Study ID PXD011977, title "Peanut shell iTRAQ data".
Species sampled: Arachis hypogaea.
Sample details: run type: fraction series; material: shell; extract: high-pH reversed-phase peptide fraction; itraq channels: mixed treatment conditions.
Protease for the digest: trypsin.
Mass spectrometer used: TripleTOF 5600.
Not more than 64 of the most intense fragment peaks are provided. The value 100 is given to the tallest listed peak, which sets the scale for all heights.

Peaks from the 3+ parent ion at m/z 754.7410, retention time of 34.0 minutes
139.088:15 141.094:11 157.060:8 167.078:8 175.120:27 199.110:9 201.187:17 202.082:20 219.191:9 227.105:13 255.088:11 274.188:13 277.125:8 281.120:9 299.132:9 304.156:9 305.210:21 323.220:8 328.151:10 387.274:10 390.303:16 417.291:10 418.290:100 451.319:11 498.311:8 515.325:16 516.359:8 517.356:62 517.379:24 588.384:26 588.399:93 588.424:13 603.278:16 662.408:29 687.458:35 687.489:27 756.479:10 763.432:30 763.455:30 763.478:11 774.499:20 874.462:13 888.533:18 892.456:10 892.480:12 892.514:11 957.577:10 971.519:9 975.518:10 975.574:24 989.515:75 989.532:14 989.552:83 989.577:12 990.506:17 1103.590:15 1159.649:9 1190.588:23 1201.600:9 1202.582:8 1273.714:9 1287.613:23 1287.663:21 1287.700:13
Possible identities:
  (itraq8)-IVAVSNSPSNPETFQIVR (very strong, 99%)
PTMs: an iTRAQ 8-plex tag on the N-terminus; Elemental formula: C93[13C]7H164N27[15N]O31; Backbone bonds with an ion: 16 of 17; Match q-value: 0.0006; Measured neutral mass: 2261.201 Da; Stretches of unproven order: P8-S9
Matched peaks:
139.088 15 none
141.094 11 none
157.060 8 none
167.078 8 none
175.120 27 y1
199.110 9 none
201.187 17 none
202.082 20 internal SN
219.191 9 none
227.105 13 none
255.088 11 none
274.188 13 y2
277.125 8 none
281.120 9 none
299.132 9 internal NSP
304.156 9 none
305.210 21 whole tag
323.220 8 none
328.151 10 internal PET
387.274 10 y3
390.303 16 a1
417.291 10 none
418.290 100 b1
451.319 11 none
498.311 8 y4-NH3
515.325 16 y4
516.359 8 none
517.356 62 b2
517.379 24 none
588.384 26 none
588.399 93 b3
588.424 13 none
603.278 16 internal PETFQ
662.408 29 y5
687.458 35 b4
687.489 27 none
756.479 10 b5-H2O
763.432 30 none
763.455 30 y6
763.478 11 none
774.499 20 b5
874.462 13 y7-H2O
888.533 18 b6
892.456 10 none
892.480 12 y7
892.514 11 none
957.577 10 b7-H2O
971.519 9 y8-H2O
975.518 10 none
975.574 24 b7
989.515 75 none
989.532 14 y8
989.552 83 none
989.577 12 none
990.506 17 none
1103.590 15 y9
1159.649 9 b9
1190.588 23 none
1201.600 9 none
1202.582 8 none
1273.714 9 b10
1287.613 23 none
1287.663 21 y11
1287.700 13 none